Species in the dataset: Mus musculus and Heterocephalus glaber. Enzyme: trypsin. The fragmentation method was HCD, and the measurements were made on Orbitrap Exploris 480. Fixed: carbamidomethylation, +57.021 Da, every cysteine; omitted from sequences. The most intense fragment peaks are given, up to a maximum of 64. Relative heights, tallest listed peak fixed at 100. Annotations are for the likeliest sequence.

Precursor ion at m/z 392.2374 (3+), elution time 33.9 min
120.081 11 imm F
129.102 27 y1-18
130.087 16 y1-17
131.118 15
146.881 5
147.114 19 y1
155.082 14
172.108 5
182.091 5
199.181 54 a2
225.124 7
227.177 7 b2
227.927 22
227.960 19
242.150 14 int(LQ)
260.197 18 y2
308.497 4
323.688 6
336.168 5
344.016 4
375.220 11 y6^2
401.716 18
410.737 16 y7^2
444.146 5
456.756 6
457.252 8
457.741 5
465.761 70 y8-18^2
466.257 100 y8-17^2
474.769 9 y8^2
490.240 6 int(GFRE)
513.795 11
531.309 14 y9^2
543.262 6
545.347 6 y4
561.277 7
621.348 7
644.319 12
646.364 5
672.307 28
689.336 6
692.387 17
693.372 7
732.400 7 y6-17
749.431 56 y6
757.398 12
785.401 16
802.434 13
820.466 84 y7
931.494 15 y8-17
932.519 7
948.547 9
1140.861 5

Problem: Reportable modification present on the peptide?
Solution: Negative.

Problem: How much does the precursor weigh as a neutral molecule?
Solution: It comes to 1173.690 Da, via (m/z − 1.00728) × 3.

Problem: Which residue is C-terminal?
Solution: K (lysine).

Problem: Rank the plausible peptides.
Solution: LLQAGFRELK
P(correct): 99%
Alternatives: none

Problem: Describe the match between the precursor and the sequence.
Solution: Since the calculated m/z is 392.2363, the error works out to +2.9 ppm.

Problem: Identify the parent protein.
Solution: Aspartyl aminopeptidase (Dnpep, Q9Z2W0, Mus musculus), residues 40 to 49; number of other genes with the same peptide: 2.

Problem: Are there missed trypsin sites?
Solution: Yes: after R7 (1 in all).